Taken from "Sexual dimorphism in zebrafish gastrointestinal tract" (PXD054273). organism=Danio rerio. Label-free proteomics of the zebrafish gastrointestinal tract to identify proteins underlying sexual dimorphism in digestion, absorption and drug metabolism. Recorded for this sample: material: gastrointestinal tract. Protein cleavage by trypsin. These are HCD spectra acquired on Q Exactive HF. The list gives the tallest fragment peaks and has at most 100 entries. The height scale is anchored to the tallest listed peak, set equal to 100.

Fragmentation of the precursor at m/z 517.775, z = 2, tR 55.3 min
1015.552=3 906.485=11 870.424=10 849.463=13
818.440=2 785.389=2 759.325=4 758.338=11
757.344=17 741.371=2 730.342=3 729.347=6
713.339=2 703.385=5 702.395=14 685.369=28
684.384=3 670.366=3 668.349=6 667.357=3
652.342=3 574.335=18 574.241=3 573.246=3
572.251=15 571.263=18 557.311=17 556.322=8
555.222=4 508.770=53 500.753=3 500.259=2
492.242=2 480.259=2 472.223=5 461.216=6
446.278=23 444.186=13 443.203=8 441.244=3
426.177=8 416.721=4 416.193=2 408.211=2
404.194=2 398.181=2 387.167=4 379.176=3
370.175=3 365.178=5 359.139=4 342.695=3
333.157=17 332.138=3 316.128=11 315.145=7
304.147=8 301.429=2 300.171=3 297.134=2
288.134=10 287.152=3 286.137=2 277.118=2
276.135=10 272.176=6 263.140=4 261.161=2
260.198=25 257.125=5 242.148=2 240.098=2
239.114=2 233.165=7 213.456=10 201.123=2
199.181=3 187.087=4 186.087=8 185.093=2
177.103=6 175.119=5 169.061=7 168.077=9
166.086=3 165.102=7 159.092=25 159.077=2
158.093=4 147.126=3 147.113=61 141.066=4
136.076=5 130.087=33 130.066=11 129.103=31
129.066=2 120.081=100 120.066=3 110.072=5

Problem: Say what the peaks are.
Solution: 147.113 is y1 +K | 260.198 is y2 +L | 446.278 is y3 +W | 574.335 is y4 +Q | 702.395 is y5 +Q | 849.463 is y6 +F | 906.485 is y7 +G | 186.087 is b2 +QG | 333.157 is b3 +F | 461.216 is b4 +Q | 129.103 is y1-H2O | 130.087 is y1-NH3 | 556.322 is y4-H2O | 557.311 is y4-NH3 | 685.369 is y5-NH3 | 416.721 is y6-NH3²⁺ | 168.077 is b2-H2O | 169.061 is b2-NH3 | 315.145 is b3-H2O | 316.128 is b3-NH3 | 443.203 is b4-H2O | 444.186 is b4-NH3 | 571.263 is b5-H2O | 572.251 is b5-NH3 | 757.344 is b6-H2O | 870.424 is b7-H2O | 158.093 is a2 | 508.770 is parent-H2O²⁺ | 257.125 is int(QQ) | 272.176 is int(WL-CO) | 276.135 is int(FQ) | 300.171 is int(WL) | 404.194 is int(FQQ) | 120.081 is imm(F) | 159.092 is imm(W)

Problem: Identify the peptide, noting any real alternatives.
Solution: QGFQQWLK
How sure: 99%

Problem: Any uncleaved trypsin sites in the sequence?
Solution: Zero.

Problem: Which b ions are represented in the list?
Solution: b2, b3 and b4.

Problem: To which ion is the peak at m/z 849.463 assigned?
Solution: The m/z 849.463 peak is y6, meaning the last 6 residues (FQQWLK), charge 1+.

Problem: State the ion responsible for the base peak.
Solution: Assignment for m/z 120.081: imm(F), i.e. the immonium ion of phenylalanine.